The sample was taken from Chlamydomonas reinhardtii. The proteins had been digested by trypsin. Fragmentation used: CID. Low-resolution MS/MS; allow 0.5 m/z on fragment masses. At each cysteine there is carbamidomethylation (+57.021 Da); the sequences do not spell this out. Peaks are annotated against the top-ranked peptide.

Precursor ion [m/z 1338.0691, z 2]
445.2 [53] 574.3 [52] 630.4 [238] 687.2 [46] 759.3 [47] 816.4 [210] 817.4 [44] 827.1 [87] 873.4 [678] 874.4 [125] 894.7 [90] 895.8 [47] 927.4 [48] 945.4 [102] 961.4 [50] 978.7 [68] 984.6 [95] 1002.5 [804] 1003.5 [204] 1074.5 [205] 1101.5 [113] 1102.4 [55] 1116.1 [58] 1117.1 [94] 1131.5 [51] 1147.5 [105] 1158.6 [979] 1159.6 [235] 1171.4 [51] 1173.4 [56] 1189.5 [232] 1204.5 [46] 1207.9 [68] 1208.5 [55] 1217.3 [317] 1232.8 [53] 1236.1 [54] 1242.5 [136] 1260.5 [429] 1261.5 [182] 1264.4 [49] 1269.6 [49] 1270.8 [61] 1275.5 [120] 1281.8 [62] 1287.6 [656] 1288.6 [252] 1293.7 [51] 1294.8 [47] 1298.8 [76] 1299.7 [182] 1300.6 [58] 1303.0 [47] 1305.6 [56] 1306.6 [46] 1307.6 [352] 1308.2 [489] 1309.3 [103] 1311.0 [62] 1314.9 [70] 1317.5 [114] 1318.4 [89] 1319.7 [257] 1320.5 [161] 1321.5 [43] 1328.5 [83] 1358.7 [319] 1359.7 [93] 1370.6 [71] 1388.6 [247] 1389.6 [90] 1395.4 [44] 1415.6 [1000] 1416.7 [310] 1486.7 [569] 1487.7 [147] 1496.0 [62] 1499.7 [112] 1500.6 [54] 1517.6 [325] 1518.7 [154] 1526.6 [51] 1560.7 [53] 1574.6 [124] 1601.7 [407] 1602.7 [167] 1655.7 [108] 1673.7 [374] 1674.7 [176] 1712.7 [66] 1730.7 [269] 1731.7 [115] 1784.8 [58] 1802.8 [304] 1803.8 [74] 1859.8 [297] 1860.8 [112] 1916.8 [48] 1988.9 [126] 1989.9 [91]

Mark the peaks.
445.2 y5
630.4 y8 +GGA
759.3 y9 +E
873.4 y11 +GG
1002.5 y12 +E
1101.5 y13 +V
1158.6 y14 +G
1287.6 y15 +E
1358.7 y16 +A
1415.6 y17 +G
1486.7 y18 +A
1601.7 y19 +D
1730.7 y20 +E
1859.8 y21 +E
1988.9 y22 +E
1217.3 y25++ +WEE
1281.8 y26++ +E
687.2 b5
945.4 b7 +EE
1074.5 b8 +E
1189.5 b9 +D
1260.5 b10 +A
1317.5 b11 +G
1388.6 b12 +A
1517.6 b13 +E
1574.6 b14 +G
1673.7 b15 +V
1802.8 b16 +E
1916.8 b18 +GG
984.6 y12-H2O
1269.6 y15-H2O
1712.7 y20-H2O
927.4 b7-H2O
1171.4 b9-H2O
1242.5 b10-H2O
1370.6 b12-H2O
1499.7 b13-H2O
1655.7 b15-H2O
1784.8 b16-H2O
816.4 b6 or y10
874.4 y11 isotope
1003.5 y12 isotope
1102.4 y13 isotope
1159.6 y14 isotope
1261.5 b10 isotope
1288.6 y15 isotope
1318.4 b11 isotope
1359.7 y16 isotope
1389.6 b12 isotope
1416.7 y17 isotope
1487.7 y18 isotope
1518.7 b13 isotope
1602.7 y19 isotope
1674.7 b15 isotope
1731.7 y20 isotope
1803.8 b16 isotope
1860.8 y21 isotope
1989.9 y22 isotope

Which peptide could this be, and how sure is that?
IEWEEEEEDAGAEGVEGGEGGAAAAGR
Confidence: 99%